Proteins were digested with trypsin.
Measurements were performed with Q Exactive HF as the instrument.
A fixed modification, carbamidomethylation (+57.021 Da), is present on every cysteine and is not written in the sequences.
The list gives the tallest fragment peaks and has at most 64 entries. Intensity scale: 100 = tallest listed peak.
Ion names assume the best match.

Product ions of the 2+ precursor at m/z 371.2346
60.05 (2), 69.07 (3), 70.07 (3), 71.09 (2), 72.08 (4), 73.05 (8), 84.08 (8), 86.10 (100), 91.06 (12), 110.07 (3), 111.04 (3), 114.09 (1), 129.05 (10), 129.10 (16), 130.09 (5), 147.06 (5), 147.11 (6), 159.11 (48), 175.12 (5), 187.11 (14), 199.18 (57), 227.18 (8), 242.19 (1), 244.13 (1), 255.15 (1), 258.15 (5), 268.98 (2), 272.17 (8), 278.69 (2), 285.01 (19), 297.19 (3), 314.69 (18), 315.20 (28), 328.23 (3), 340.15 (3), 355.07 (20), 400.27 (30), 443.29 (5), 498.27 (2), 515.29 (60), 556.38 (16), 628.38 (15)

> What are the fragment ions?
60.05 = S immonium; 70.07 = P immonium; 72.08 = V immonium; 86.10 = L/I immonium; 159.11 = int(SV-CO); 175.12 = y1+; 187.11 = int(SV); 199.18 = a2+; 227.18 = b2+; 244.13 = int(SVG); 255.15 = y2-NH3+; 258.15 = y5++; 272.17 = y2+; 314.69 = y6++; 498.27 = y5-NH3+; 515.29 = y5+; 628.38 = y6+

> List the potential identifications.
LLSVGPR [90%]

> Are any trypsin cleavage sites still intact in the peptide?
None present.

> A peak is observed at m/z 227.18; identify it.
The ion b2+ gives the peak at m/z 227.18; it corresponds to the first 2 residues (LL), charge 1+.

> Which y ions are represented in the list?
y1, y2, y5 and y6.

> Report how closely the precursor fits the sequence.
Calculated m/z 371.2345 implies an error of +0.2 ppm.